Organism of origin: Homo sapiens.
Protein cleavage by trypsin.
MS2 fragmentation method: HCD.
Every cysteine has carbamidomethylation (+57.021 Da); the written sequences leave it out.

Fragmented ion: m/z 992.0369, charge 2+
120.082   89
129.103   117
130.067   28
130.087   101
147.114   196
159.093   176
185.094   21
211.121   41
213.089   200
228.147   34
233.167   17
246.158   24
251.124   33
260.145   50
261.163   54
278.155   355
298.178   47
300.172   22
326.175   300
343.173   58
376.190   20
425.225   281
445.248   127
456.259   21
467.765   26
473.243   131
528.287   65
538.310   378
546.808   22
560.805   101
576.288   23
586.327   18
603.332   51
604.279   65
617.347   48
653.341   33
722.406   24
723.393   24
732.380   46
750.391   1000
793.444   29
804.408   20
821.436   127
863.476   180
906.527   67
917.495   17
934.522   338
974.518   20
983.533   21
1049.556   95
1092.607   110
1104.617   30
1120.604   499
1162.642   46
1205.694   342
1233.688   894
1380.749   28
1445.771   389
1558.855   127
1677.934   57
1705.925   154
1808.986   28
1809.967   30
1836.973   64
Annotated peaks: y1 147.114, y2 278.155, y3 425.225, y4 538.310, y5 653.341, y7 863.476, y8 1049.556, y9 1162.642, y11 1380.749, b2 228.147, b3 343.173, b4 456.259, b5 603.332, b7 821.436, b8 934.522, b8 2+ 467.765, b9 1120.604, b9 2+ 560.805, b10 1233.688, b10 2+ 617.347, b12 1445.771, b12 2+ 723.393, b13 1558.855, b14 1705.925, b15 1836.973, y1-H2O 129.103, y1-NH3 130.087, y2-H2O 260.145, b2-NH3 211.121, b7-NH3 804.408, b8-NH3 917.495, a7 793.444, a8 906.527, a9 1092.607, a10 1205.694, a14 1677.934, precursor-NH3 2+ 983.533, int PD-CO 185.094, int PD 213.089, int LF-CO 233.167, int LF 261.163, int LW 300.172, int IPD 326.175, int DLF 376.190, int PDLF 473.243, immonium F 120.082, immonium W 159.093
Best hit: ARDLFFALWIPDLFMK
Reliability: strong
Theoretical neutral mass: 1982.0488 Da; Intensity explained: 80%; Species: Homo sapiens; Neutral mass: 1982.059 Da